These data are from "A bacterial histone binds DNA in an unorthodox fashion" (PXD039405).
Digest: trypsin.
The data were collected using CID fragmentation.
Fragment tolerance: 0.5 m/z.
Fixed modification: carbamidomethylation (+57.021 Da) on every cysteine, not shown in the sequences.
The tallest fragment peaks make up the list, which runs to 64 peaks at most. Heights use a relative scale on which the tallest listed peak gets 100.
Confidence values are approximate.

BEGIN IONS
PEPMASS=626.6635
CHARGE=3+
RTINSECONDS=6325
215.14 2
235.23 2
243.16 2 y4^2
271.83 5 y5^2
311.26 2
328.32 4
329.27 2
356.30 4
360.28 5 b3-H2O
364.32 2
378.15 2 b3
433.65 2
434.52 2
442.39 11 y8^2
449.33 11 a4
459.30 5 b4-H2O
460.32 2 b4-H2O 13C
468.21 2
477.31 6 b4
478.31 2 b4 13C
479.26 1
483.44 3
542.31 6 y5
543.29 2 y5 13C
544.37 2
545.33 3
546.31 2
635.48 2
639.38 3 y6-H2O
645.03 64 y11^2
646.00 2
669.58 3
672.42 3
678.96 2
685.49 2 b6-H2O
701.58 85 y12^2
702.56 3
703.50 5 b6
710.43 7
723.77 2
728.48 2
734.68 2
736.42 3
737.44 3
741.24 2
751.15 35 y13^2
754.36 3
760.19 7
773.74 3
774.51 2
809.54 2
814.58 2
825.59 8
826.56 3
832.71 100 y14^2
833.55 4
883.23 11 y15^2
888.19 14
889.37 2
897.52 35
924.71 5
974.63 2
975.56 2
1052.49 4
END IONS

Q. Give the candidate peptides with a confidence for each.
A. LTYVLIEYPEDGGRPR
Confidence: confident, 99%

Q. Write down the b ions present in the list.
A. b3, b4 and b6.

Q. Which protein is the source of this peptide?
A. Uncharacterized protein (B9G79_14765, A0A1Z3NBB0, Bdellovibrio bacteriovorus), residues 345 to 360; number of other genes with the same peptide: 2.